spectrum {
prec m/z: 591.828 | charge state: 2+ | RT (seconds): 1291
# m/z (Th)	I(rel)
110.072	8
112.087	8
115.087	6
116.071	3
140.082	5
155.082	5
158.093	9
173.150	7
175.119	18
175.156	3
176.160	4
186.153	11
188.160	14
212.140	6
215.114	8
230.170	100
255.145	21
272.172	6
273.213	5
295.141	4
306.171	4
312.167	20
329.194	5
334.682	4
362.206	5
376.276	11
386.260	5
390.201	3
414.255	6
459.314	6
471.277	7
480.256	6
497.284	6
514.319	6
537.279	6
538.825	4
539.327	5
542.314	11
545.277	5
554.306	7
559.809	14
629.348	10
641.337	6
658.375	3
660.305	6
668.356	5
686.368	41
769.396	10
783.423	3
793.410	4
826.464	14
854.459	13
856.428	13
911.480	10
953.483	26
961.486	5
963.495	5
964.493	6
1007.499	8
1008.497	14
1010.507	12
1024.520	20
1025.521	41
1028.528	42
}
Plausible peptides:
1. [+229.1629]-PSGASGPAGPR 0.99
Formula: C47[13C]4H84N15[15N]O16
Explained intensity: 53%
Protein: Collagen alpha-1(I) chain (Col1a1, P11087)
Species: Mus musculus
Precursor neutral mass: 1181.641 Da
Termini: one end was not made by the enzyme
Order taken from the database: none
Peak identities: 112.087 R-NH3 immonium | 158.093 y1-NH3 | 175.119 y1 | 230.170 intact tag | 255.145 y2-NH3 | 272.172 y2 | 312.167 y3-NH3 | 329.194 y3 | 386.260 a2 | 414.255 b2 | 471.277 b3 | 480.256 y5-NH3 | 497.284 y5 | 514.319 a4 | 537.279 y6-NH3 | 542.314 b4 | 554.306 y6 | 629.348 b5 | 641.337 y7 | 658.375 a6 | 668.356 b6-H2O | 686.368 b6 | 769.396 y9 | 783.423 b7 | 826.464 a8 | 854.459 b8 | 856.428 y10 | 911.480 b9

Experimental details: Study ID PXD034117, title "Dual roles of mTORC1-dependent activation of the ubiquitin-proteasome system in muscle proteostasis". Material from Mus musculus was analysed. Gastrocnemius or tibialis anterior lysed in SDC, trypsin digested, TMT 10-plex labeled, high-pH fractionated into 12 fractions; nanoLC (EASY-nLC 1000, C18, 90 min gradient) on Q Exactive HF, HCD. Recorded for this sample: material: skeletal muscle. The peptides come from proteins digested with trypsin. The peptides were measured on Q Exactive HF.